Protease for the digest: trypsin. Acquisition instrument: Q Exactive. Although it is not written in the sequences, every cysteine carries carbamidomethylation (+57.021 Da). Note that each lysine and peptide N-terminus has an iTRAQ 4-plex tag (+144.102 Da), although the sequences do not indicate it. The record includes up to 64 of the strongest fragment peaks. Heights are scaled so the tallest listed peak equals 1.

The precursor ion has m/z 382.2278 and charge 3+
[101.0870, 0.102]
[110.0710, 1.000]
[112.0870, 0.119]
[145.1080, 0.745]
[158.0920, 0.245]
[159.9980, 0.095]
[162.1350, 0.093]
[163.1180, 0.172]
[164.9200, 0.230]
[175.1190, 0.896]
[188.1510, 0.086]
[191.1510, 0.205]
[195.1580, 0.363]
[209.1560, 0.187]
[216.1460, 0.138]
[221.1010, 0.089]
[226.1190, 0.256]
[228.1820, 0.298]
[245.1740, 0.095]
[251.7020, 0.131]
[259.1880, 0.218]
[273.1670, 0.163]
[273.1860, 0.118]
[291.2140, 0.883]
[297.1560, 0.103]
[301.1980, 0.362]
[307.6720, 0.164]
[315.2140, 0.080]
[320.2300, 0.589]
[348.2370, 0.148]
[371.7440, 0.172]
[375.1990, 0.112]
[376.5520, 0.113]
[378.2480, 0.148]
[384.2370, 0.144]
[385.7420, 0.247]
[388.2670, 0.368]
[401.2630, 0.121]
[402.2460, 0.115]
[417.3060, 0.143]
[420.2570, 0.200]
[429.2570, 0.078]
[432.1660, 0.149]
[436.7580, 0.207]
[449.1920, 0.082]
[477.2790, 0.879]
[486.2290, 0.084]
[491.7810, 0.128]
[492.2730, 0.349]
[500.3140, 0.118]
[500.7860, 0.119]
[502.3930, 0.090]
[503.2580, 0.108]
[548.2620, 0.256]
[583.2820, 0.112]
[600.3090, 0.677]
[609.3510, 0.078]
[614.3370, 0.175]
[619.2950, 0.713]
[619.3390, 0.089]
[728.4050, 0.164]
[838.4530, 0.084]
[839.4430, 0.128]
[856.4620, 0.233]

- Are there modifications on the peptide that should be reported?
  No.

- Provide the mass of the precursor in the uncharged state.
  That works out to 1143.662 Da: (m/z − 1.00728) × 3.

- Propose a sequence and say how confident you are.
  QKPQAER
Assignment confidence: confident, 99%

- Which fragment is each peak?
  y1	175.1190
cleaved tag	145.1080
y5	600.3090
b4++	385.7420
y1-NH3	158.0920
y6++	436.7580
b1	273.1670
Imm-R-NH3	112.0870
b2++	273.1860
precursor-NH3+++	376.5520
y3	375.1990
y5-NH3	583.2820
y4	503.2580
int. PQA	297.1560
a1	245.1740
y4-NH3	486.2290